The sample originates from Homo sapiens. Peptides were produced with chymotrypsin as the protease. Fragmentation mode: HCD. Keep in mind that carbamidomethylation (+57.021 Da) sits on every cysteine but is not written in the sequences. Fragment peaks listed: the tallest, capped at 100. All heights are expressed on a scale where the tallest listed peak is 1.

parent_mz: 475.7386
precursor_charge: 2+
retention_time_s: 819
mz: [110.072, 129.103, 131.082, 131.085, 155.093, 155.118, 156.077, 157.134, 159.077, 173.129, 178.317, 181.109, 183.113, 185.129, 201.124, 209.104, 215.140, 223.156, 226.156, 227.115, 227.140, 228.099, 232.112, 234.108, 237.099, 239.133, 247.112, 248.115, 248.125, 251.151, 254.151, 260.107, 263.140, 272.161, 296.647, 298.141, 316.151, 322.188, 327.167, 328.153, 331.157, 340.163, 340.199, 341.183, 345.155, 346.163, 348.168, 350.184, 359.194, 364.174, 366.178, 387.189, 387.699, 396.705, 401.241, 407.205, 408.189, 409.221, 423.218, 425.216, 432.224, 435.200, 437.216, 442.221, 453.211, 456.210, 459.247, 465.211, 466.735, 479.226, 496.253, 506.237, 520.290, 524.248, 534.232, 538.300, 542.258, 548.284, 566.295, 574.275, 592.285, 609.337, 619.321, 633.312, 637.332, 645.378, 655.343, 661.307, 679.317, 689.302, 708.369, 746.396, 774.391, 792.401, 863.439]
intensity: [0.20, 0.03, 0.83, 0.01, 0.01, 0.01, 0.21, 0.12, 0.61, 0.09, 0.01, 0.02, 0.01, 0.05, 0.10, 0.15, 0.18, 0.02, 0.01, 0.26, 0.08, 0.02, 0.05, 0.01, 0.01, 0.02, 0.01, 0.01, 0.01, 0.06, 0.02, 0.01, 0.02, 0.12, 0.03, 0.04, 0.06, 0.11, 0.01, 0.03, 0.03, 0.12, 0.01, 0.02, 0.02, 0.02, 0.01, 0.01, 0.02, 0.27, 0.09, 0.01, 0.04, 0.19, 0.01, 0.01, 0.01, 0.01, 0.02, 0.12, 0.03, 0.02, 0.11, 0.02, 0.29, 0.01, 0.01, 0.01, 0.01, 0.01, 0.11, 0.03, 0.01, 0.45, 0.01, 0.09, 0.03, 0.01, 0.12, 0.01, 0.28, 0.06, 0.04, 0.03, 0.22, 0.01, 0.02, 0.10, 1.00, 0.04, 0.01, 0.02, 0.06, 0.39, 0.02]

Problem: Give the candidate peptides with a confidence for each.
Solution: SALSDLHAH
Conf.: 0.99

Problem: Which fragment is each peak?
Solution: 110.072 immonium H | 131.082 a2 | 156.077 y1 | 157.134 AL-CO internal | 159.077 b2 | 173.129 LS-CO internal | 183.113 LS-H2O internal | 185.129 AL internal | 201.124 LS internal | 209.104 y2-H2O | 223.156 LH-CO internal | 227.115 y2 | 239.133 y4^2 | 251.151 LH internal | 254.151 b3-H2O | 272.161 b3 | 296.647 y5^2 | 298.141 LSD-H2O internal | 316.151 LSD internal | 322.188 LHA internal | 331.157 y6-H2O^2 | 340.163 y6^2 | 341.183 b4-H2O | 346.163 y3-H2O | 359.194 b4 | 364.174 y3 | 366.178 DLH internal | 387.189 ALSD internal | 387.699 y7-H2O^2 | 396.705 y7^2 | 423.218 y8-H2O^2 | 432.224 y8^2 | 437.216 DLHA internal | 453.211 SDLH internal | 456.210 b5-H2O | 459.247 y4-H2O | 466.735 parent-H2O^2 | 574.275 y5-H2O | 592.285 y5 | 661.307 y6-H2O | 679.317 y6 | 774.391 y7-H2O | 792.401 y7 | 863.439 y8